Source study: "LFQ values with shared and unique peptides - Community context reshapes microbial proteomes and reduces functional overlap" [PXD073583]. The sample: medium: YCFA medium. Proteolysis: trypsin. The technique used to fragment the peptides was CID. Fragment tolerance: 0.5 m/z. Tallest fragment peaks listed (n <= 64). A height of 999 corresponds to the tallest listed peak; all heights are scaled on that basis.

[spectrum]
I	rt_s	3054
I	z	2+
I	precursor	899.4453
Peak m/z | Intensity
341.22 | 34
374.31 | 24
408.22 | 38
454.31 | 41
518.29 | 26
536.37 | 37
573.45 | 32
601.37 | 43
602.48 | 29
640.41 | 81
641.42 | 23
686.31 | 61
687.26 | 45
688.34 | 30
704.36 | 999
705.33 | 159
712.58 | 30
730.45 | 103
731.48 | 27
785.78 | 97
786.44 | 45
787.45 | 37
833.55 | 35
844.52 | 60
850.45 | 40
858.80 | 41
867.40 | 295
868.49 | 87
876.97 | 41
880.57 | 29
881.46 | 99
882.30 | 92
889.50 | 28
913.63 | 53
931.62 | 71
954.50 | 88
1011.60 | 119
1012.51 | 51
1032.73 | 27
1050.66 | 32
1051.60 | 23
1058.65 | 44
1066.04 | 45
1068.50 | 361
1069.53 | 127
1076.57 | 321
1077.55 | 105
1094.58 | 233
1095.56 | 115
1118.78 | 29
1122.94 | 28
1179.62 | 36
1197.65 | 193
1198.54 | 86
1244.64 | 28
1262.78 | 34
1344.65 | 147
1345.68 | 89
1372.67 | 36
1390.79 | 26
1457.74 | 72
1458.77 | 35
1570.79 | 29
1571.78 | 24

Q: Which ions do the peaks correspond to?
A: 408.22: y3 +NM[+15.9949]K, 536.37: y4 +Q, 704.36: y6 +PA, 867.40: y7 +Y, 954.50: y8 +S, 1011.60: y9 +G, 1068.50: y10 +G, 1197.65: y11 +E, 1344.65: y12 +F, 1457.74: y13 +L, 1570.79: y14 +I, 785.78: y14^2, 341.22: b3 +VQI, 454.31: b4 +L, 601.37: b5 +F, 730.45: b6 +E, 787.45: b7 +G, 844.52: b8 +G, 931.62: b9 +S, 1094.58: b10 +Y, 1262.78: b12 +PA, 1390.79: b13 +Q, 518.29: y4-H2O, 686.31: y6-H2O, 850.45: y7-NH3, 1050.66: y10-H2O, 1179.62: y11-H2O, 712.58: b6-H2O, 913.63: b9-H2O, 1076.57: b10-H2O, 1244.64: b12-H2O, 1372.67: b13-H2O, 573.45: a5, 705.33: y6 isotope, 731.48: b6 isotope, 868.49: y7 isotope, 1012.51: y9 isotope, 1069.53: y10 isotope, 1095.56: b10 isotope, 1198.54: y11 isotope, 1345.68: y12 isotope, 1458.77: y13 isotope, 1571.78: y14 isotope

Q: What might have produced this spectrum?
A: VQILFEGGSYPAQNM[+15.9949]K (secure)

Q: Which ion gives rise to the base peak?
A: The peak at m/z 704.36 is y6: the last 6 residues (PAQNMK), charge 1+.

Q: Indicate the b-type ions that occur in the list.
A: b3, b4, b5, b6, b7, b8, b9, b10, b12 and b13.

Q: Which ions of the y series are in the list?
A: y3, y4, y6, y7, y8, y9, y10, y11, y12, y13 and y14.